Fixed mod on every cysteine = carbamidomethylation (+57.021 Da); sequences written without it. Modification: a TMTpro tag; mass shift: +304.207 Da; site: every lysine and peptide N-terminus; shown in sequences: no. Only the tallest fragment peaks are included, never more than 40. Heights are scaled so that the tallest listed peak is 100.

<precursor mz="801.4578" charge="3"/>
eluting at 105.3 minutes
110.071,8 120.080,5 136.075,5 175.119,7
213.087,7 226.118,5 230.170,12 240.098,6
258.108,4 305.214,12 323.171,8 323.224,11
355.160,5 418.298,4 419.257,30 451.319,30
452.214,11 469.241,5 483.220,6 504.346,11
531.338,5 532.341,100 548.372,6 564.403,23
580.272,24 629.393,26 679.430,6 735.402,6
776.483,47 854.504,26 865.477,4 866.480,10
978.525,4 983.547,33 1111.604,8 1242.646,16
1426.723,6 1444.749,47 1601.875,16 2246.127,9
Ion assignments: 532.34 b2 | 776.48 y4 | 983.55 b6 | 451.32 y1 | 419.26 b1 | 629.39 b3 | 854.50 b5 | 580.27 int PPQEQ | 564.40 y2 | 1242.65 b8 | 305.21 cleaved tag | 452.21 int PPQE | 504.35 a2 | 323.17 int PPQ | 1111.60 b7 | 213.09 int PD | 483.22 int PQEQ | 240.10 int QE-18 | 679.43 y3 | 226.12 int PQ | 355.16 int PQE | 258.11 int QE
Rank 1: NLPPQEQMISALPDIK [99%]
Mods: only the fixed ones
Theoretical neutral mass: 2401.3536 Da
Precursor error: -0.8 ppm
Share of listed intensity explained: 72%
Bond coverage: 11 of 15
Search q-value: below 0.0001
From protein: Protein phosphatase 1G (Ppm1g, Q61074)
Residues: 407-422
Precursor neutral mass: 2401.352 Da

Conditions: Sample source (organism): Mus musculus. The sample: material: chondrocytes; extract: total protein (unenriched); fraction: 06. Cleaved with trypsin. MS instrument: Orbitrap Fusion Lumos.